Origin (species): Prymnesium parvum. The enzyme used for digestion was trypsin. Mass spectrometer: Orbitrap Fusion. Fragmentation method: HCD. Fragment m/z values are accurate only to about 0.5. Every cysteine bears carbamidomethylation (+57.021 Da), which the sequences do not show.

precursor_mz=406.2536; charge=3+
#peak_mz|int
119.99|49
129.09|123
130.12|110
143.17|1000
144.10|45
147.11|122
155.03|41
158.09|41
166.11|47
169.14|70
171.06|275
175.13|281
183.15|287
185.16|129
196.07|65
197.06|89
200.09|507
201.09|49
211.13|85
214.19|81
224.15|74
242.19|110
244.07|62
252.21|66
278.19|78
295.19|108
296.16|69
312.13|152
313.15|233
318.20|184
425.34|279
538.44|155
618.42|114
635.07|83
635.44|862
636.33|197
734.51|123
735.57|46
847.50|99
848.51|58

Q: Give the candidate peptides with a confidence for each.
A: GLAQLVPLLHR
Confidence in the match: almost certain
Competing matches: none

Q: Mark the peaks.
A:
mz,ion
175.13,y1
312.13,y2
425.34,y3
538.44,y4
635.44,y5
318.20,y5^2
734.51,y6
847.50,y7
171.06,b2
158.09,y1-NH3
295.19,y2-NH3
618.42,y5-NH3
224.15,b3-H2O
143.17,a2
214.19,a3
242.19,b3 or b5^2
636.33,y5 isotope
735.57,y6 isotope
848.51,y7 isotope